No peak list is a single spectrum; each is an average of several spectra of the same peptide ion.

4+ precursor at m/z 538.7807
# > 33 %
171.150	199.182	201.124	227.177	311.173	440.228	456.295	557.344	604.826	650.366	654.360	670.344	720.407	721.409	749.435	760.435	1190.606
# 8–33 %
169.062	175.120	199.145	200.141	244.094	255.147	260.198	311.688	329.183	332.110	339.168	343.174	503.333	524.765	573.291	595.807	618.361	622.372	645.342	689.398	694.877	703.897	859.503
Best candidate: N(deam)VS(ph)RIIVVSDEVAADTVRK
How sure: very strong, 99%
Modified residues: deamidation on N1 and phosphorylation on S3 | Backbone bonds with an ion: 8 of 18 | Protein match: PTS system mannose-specific EIIAB component (manX, P69797) | Position in protein: 187-205 | Order not shown by the fragments: N1-I6, S9-E11, T16-K19
Labelled peaks: 760.435 [y7], 440.228 [b4-H3PO4], 1190.606 [y11], 694.877 [y13++], 689.398 [y6], 595.807 [y11++], 645.342 [y12++], 859.503 [y8], 503.333 [y4], 618.361 [y5]

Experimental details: Organism: Escherichia coli. MS2 fragmentation method: HCD.